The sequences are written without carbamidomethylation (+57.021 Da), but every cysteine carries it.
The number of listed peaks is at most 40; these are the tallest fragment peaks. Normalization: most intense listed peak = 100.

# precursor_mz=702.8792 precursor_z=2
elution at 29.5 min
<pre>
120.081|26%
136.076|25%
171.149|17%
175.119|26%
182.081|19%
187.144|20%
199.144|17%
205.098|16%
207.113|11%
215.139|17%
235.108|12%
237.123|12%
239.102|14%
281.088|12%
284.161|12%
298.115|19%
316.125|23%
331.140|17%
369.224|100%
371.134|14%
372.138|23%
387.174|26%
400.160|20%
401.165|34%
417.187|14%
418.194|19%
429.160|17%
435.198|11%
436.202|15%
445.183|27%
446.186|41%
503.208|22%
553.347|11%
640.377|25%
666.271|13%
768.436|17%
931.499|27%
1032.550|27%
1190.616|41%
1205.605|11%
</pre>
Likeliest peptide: ITSATYQSAIPPR
Posterior probability: 0.99
Chemical formula: C62H101N17O20; Calculated mass: 1403.7409 Da; Precursor mass error: +2.1 ppm; Backbone bonds with an ion: 8 of 12; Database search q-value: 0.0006; Neutral mass: 1403.744 Da; Specificity: one end was not made by the enzyme; Residues whose order the peaks leave open: I1-T2, S3-A4, A9-I10
Fragment matches:
| m/z | ion |
|---|---|
| 136.08 | imm. Y |
| 175.12 | y1 |
| 187.14 | a2 |
| 215.14 | b2 |
| 284.16 | b3-H2O |
| 369.22 | y3 |
| 553.35 | y5 |
| 640.38 | y6 |
| 768.44 | y7 |
| 931.50 | y8 |
| 1032.55 | y9 |
| 1190.62 | y11 |

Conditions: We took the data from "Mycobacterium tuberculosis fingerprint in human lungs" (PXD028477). Organisms in this study: Homo sapiens and Mycobacterium tuberculosis H37Rv. Sample details: material: exhaled breath condensate; extract: total protein, trypsin digest. Peptides were produced with trypsin as the protease. Measurements were performed with Q Exactive HF-X as the instrument.